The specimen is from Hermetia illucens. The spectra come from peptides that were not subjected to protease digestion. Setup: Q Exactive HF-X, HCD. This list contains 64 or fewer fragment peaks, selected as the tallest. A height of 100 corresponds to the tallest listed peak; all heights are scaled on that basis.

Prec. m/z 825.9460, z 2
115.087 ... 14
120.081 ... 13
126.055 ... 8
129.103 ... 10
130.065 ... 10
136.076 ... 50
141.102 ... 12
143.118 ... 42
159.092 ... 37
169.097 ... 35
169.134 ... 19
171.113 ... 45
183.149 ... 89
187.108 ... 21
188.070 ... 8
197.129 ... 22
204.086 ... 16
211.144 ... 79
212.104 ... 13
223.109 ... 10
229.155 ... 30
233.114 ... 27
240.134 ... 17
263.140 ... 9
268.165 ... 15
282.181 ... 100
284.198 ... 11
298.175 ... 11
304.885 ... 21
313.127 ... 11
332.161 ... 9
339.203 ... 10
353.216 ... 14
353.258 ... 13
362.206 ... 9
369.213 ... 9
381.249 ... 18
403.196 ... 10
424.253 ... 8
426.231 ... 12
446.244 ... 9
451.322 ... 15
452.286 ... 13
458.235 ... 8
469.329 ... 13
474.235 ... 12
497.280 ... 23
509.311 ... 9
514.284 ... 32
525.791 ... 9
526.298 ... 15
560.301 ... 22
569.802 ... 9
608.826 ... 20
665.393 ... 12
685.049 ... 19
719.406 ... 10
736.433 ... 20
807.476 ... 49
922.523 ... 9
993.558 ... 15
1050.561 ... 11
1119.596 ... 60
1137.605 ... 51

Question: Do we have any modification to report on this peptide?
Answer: Nope.

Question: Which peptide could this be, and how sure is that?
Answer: APLGLGLNAWGSPLAVD
Match confidence: 99%

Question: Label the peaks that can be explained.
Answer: 141.10 -> a(2), 159.09 -> immonium W, 169.10 -> b(2), 233.11 -> y(2), 268.17 -> PLG internal, 282.18 -> b(3), 284.20 -> LGL internal, 298.18 -> SPL internal, 339.20 -> b(4), 369.21 -> SPLA internal, 381.25 -> PLGL internal, 452.29 -> b(5), 509.31 -> b(6), 514.28 -> y(5), 719.41 -> b(8)-NH3, 736.43 -> b(8), 807.48 -> b(9), 993.56 -> b(10), 1050.56 -> b(11), 1119.60 -> b(12)-H2O, 1137.61 -> b(12)

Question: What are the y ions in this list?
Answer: y2 and y5.

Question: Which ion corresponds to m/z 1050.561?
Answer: It is b(11) at m/z 1050.561: the first 11 residues (APLGLGLNAWG), charge 1+.

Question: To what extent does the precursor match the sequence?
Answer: The calculated m/z comes out at 825.9461, for an error of -0.2 ppm.